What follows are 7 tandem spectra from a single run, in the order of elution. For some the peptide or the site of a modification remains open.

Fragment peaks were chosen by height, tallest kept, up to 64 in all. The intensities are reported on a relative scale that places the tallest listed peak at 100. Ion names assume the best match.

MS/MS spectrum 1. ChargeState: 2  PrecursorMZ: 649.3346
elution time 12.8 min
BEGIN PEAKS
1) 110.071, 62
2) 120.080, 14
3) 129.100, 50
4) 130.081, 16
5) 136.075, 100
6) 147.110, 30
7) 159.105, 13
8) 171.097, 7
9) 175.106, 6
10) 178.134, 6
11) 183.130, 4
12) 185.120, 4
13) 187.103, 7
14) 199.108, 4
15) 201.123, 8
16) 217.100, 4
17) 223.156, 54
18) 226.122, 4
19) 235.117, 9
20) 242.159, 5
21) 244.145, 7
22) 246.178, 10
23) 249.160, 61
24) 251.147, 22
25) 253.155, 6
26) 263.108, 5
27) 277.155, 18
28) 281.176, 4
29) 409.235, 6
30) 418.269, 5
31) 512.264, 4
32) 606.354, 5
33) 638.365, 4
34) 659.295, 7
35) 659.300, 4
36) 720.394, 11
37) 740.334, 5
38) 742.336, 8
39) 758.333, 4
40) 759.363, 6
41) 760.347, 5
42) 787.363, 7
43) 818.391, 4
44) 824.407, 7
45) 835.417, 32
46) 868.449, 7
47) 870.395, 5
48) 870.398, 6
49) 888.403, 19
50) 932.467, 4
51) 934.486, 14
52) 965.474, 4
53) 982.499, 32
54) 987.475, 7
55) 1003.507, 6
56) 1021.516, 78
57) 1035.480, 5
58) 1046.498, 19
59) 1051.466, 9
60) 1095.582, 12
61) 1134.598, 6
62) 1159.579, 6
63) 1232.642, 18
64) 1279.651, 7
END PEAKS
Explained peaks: [(246.18, "y2+ +VK"), (418.27, "y4+ +TA"), (606.35, "y6+ +ST"), (720.39, "y7+ +N"), (835.42, "y8+ +D"), (934.49, "y9+ +V"), (1021.52, "y10+ +S"), (1134.60, "y11+ +L"), (277.16, "b2+ +YL"), (818.39, "y8-NH3+"), (1003.51, "y10-H2O+"), (1035.48, "b10-NH3+"), (249.16, "a2+"), (136.08, "imm. Y")]
Call: YLSVDNSTTAVK, 0.99
Calculated mass: 1296.6561 Da | Stretches of unproven order: S7-T8, T9-A10, V11-K12

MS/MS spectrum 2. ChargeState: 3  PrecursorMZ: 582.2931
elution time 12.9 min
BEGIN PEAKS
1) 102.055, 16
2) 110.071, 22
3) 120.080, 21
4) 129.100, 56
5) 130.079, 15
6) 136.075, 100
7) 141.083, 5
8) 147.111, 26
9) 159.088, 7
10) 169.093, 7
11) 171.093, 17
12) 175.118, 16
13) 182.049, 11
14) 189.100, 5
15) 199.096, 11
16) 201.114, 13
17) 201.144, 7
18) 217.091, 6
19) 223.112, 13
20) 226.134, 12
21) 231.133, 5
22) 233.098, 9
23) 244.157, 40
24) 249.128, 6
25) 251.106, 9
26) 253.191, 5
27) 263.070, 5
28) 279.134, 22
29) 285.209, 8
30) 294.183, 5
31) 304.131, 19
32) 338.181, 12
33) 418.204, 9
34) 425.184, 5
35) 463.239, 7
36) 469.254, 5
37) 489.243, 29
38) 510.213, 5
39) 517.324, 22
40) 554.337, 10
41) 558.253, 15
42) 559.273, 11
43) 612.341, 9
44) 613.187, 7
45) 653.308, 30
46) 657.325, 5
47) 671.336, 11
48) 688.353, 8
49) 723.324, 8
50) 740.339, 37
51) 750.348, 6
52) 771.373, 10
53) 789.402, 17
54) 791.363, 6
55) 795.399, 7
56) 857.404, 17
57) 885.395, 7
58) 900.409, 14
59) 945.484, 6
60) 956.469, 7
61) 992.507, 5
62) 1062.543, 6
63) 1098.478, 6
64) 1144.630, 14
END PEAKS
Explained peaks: [(147.11, "y1+ +K"), (688.35, "y6+"), (789.40, "y7+ +T"), (945.48, "y9+ +GV"), (558.25, "b5+"), (671.34, "b6+ +I"), (857.40, "b8+ +EG"), (956.47, "b9+ +V"), (791.36, "b15-NH3++"), (102.06, "imm. E")]
Call: KGDQEIEGVTN(+0.98)ETVPK, 0.80

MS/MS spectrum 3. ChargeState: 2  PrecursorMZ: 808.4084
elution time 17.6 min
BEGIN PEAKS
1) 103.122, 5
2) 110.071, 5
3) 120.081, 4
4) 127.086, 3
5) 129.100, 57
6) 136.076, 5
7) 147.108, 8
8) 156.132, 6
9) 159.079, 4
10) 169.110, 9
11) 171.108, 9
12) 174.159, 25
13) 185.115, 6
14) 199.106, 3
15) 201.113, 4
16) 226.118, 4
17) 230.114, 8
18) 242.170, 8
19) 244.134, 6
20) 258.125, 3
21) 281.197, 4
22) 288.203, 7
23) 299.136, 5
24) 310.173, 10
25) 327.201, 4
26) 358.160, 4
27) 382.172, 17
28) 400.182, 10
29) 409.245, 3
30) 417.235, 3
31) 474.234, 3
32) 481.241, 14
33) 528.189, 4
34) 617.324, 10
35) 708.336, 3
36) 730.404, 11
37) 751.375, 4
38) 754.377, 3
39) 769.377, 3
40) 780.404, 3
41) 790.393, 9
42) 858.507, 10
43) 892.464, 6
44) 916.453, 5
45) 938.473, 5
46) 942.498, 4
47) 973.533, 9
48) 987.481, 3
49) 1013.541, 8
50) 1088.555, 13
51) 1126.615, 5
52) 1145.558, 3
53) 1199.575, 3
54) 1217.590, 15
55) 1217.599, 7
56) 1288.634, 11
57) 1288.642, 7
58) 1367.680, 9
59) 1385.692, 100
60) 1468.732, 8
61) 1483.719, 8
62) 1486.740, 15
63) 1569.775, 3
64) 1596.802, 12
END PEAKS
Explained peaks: [(288.20, "y2+ +LR"), (617.32, "y5+ +AEE"), (730.40, "y6+ +L"), (858.51, "y7+ +K"), (973.53, "y8+ +D"), (1088.56, "y9+ +D"), (1217.60, "y10+ +E"), (1288.63, "y11+ +A"), (1385.69, "y12+ +P"), (1486.74, "y13+ +T"), (230.11, "b3+ +GAT"), (1367.68, "y12-H2O+"), (1468.73, "y13-H2O+")]
Call: GATPAEDDKLAEELR via the M+1 peak, 0.99
Calculated mass: 1613.7897 Da | Stretches of unproven order: G1-A2, A11-E13, L14-R15

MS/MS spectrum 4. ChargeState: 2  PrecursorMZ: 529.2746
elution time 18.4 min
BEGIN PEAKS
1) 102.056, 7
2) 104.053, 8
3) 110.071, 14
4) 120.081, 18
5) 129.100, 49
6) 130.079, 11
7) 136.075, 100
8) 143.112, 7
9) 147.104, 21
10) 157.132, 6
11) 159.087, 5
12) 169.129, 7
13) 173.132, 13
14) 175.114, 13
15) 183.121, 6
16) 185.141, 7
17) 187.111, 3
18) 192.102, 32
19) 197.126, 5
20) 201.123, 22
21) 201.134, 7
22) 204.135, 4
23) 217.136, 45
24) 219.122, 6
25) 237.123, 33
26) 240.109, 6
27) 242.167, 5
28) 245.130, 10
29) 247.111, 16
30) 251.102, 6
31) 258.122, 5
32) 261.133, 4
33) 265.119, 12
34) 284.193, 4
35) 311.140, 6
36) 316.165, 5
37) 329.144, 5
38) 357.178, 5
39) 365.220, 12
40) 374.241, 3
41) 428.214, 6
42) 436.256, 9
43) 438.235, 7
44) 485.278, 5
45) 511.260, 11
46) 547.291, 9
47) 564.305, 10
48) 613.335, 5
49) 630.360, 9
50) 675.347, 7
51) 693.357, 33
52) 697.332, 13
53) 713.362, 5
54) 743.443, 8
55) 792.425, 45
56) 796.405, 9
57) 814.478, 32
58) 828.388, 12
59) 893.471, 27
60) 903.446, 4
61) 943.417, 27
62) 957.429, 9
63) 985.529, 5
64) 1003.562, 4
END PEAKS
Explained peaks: [(365.22, "y3+ +FAK"), (436.26, "y4+ +A"), (693.36, "y6+ +EQ"), (792.43, "y7+ +V"), (893.47, "y8+ +T"), (265.12, "b2+ +YT"), (201.12, "y2-NH3+"), (547.29, "y5-NH3+"), (675.35, "y6-H2O+"), (438.24, "y8-H2O++"), (247.11, "b2-H2O+"), (237.12, "a2+"), (329.14, "int EQA"), (357.18, "int VEQ"), (428.21, "int VEQA"), (102.06, "imm. E"), (120.08, "imm. F"), (136.08, "imm. Y")]
Call: YTVEQAFAK via the M+1 peak, 0.99
Calculated mass: 1055.5288 Da | Stretches of unproven order: E4-Q5, F7-K9

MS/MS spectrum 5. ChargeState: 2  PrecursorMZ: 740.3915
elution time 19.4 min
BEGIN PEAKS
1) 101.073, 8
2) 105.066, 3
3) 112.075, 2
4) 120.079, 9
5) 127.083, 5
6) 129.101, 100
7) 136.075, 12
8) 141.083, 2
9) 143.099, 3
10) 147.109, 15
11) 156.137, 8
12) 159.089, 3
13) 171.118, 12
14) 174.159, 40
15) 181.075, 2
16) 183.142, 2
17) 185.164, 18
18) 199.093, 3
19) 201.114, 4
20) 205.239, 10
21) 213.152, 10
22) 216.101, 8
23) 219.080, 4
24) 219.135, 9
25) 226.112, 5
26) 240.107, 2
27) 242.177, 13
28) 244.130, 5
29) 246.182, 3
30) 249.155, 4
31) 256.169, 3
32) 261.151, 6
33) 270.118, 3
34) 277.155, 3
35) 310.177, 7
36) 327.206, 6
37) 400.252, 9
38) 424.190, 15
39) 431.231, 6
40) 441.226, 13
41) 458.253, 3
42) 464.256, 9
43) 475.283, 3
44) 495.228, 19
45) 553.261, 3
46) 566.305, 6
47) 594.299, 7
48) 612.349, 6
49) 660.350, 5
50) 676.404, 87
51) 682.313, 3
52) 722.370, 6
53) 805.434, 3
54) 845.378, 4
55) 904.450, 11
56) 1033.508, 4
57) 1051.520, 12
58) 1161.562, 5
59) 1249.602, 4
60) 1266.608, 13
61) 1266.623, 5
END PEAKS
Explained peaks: [(261.15, "y2+ +NK"), (475.28, "y4+ +TL"), (612.35, "y5+ +H"), (904.45, "y7+ +YE"), (1051.52, "y8+ +F"), (1266.61, "y10+ +SQ"), (553.26, "b9++"), (129.10, "y1-H2O+"), (244.13, "y2-NH3+"), (458.25, "y4-NH3+"), (1033.51, "y8-H2O+"), (1161.56, "y9-H2O+"), (1249.60, "y10-NH3+"), (185.16, "a2+"), (120.08, "imm. F"), (136.08, "imm. Y")]
Call: VLSQFYEHTLNK via the M+1 peak, 0.99
Calculated mass: 1477.7565 Da | Stretches of unproven order: V1-L2, S3-Q4, Y6-E7, N11-K12

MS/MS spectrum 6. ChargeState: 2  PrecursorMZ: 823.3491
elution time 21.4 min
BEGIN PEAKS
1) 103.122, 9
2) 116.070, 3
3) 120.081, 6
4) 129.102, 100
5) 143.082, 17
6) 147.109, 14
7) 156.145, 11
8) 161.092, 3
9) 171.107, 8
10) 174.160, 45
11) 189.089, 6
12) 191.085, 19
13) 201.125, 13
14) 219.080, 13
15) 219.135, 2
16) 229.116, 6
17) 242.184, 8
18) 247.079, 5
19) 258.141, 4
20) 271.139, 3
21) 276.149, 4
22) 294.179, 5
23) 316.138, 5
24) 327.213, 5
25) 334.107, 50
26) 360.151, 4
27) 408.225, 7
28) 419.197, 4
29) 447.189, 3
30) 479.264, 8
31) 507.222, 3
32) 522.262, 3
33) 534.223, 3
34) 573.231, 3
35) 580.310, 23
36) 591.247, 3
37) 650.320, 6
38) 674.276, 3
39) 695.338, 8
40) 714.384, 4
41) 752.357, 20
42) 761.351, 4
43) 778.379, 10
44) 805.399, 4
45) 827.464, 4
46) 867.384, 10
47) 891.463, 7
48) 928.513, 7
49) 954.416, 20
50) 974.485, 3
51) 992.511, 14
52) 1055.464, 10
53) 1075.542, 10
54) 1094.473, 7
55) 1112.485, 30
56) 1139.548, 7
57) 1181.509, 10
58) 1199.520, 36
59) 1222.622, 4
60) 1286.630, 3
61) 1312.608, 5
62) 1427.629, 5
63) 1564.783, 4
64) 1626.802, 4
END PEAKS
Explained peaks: [(294.18, "y2+ +FK"), (408.23, "y3+ +N"), (479.26, "y4+ +A"), (580.31, "y5+ +T"), (695.34, "y6+ +N(+0.98)"), (752.36, "y7+ +G"), (867.38, "y8+ +D"), (954.42, "y9+ +S"), (1055.46, "y10+ +T"), (1112.49, "y11+ +G"), (1199.52, "y12+ +S"), (1312.61, "y13+ +L"), (1427.63, "y14+ +D"), (219.08, "b2+ +SM"), (334.11, "b3+ +D"), (447.19, "b4+ +L"), (534.22, "b5+ +S"), (591.25, "b6+ +G"), (129.10, "y1-H2O+"), (1094.47, "y11-H2O+"), (1181.51, "y12-H2O+"), (573.23, "b6-H2O+"), (674.28, "b7-H2O+"), (191.09, "a2+"), (419.20, "a4+"), (201.13, "int LS"), (120.08, "imm. F")]
Call: SMDLSGTSDGN(+0.98)TANFK, 0.99
Calculated mass: 1644.6937 Da | Stretches of unproven order: S1-M2, F15-K16

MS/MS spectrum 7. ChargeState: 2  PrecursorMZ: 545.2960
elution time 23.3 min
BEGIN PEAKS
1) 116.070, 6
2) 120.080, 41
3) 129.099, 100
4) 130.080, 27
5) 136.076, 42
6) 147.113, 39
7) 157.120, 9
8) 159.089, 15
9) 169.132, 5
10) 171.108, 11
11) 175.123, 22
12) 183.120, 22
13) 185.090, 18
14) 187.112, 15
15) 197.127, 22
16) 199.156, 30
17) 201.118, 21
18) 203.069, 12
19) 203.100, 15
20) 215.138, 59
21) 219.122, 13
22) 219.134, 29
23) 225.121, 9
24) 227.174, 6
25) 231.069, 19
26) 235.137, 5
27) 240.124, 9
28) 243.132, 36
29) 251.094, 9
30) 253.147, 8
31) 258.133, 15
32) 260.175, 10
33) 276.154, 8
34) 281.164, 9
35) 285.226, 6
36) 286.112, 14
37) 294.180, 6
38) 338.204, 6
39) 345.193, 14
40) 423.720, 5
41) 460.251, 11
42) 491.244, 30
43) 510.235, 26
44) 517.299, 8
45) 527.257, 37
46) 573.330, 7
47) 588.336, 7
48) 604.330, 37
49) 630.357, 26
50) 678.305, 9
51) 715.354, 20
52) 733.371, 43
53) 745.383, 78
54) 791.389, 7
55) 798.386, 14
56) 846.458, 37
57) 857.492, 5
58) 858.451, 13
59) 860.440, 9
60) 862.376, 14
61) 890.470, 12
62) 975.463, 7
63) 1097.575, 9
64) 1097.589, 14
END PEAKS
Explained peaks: [(147.11, "y1+ +K"), (276.15, "y2+ +E"), (491.24, "y4+ +SQ"), (604.33, "y5+ +L"), (733.37, "y6+ +E"), (846.46, "y7+ +L"), (243.13, "b2+ +EL"), (715.35, "y6-H2O+"), (225.12, "b2-H2O+"), (338.20, "b3-H2O+"), (215.14, "a2+")]
Call: ELLELSQEK via the M+1 peak, 0.99
Calculated mass: 1087.5761 Da | Stretches of unproven order: E1-L2, S6-Q7

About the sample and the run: Enzymatic digestion was performed using trypsin.